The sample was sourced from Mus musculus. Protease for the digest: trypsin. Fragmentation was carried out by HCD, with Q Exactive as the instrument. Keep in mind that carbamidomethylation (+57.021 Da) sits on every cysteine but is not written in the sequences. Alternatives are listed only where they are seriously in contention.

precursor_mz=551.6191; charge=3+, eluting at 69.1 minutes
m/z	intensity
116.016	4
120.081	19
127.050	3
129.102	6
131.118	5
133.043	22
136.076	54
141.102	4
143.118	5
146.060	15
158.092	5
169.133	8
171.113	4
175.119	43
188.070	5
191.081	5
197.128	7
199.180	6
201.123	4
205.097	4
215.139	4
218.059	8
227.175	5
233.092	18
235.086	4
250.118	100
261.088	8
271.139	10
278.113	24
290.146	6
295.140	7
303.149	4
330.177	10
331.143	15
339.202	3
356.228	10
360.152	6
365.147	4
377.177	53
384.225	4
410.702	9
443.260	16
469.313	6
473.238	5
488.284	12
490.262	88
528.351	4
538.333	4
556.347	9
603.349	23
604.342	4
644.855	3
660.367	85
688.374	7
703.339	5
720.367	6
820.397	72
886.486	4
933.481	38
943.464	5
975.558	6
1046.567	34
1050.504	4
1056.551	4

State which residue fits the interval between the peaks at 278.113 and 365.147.
The residue matching the gap of 87.034 is serine (S), residue mass 87.032.

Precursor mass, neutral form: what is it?
Subtract 1.00728 from the m/z and multiply the result by 3: 1651.835 Da.

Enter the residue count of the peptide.
It has 13 residues.

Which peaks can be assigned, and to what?
175.119: y1 +R | 290.146: y2 +D | 377.177: y3 +S | 490.262: y4 +L | 603.349: y5 +L | 660.367: y6 +G | 820.397: y7 +C | 410.702: y7++ | 933.481: y8 +L | 1046.567: y9 +L | 644.855: y10++ +K[+114.0429] | 688.374: y11++ +S | 278.113: b2 +NY | 365.147: b3 +S | 720.367: b5 +K[+114.0429]L | 1050.504: b8 +LCG | 158.092: y1-NH3 | 360.152: y3-NH3 | 473.238: y4-NH3 | 261.088: b2-NH3 | 295.140: b4-H2O++ | 703.339: b5-NH3 | 250.118: a2 | 143.118: int. GL-CO | 171.113: int. GL | 199.180: int. LL-CO | 201.123: int. LS | 218.059: int. CG | 227.175: int. LL | 330.177: int. SK[+114.0429] | 331.143: int. LCG | 356.228: int. K[+114.0429]L | 443.260: int. SK[+114.0429]L | 469.313: int. K[+114.0429]LL | 556.347: int. SK[+114.0429]LL | 133.043: immonium C(cam) | 136.076: immonium Y

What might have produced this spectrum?
NYSK[+114.0429]LLCGLLSDR 0.99

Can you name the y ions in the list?
y1, y2, y3, y4, y5, y6, y7, y8, y9, y10 and y11.

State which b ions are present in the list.
b2, b3, b5 and b8.

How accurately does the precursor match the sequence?
We calculate m/z 551.6190, so the error is +0.2 ppm.

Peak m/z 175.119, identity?
m/z 175.119 = y1; the last residue (R), charge 1+.